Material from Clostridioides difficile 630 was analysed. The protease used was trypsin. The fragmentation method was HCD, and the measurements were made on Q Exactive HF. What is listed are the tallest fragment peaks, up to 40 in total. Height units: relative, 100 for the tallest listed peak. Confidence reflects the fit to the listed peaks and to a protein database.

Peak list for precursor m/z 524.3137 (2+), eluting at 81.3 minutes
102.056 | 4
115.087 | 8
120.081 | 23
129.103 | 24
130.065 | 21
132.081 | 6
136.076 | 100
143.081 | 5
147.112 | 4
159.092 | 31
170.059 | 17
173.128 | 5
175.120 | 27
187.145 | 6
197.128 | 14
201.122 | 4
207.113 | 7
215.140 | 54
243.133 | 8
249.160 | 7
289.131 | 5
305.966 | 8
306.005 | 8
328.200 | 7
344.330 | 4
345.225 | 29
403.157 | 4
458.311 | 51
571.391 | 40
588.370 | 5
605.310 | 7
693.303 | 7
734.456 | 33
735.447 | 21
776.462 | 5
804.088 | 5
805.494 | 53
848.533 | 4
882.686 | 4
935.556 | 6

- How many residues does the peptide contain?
  9 residues in total.

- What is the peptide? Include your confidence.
  ELAYLLGIR
ID confidence: very strong, 99%

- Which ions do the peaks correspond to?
  136.076 [imm(Y)]; 215.140 [a2]; 805.494 [y7]; 458.311 [y4]; 571.391 [y5]; 734.456 [y6]; 345.225 [y3]; 175.120 [y1]; 243.133 [b2]; 328.200 [y3-17]; 102.056 [a1]

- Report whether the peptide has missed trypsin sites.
  No.

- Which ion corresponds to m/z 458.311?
  The identity of the m/z 458.311 peak is y4: the last 4 residues (LGIR), charge 1+.

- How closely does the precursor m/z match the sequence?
  Computed m/z 524.3135, giving +0.4 ppm error.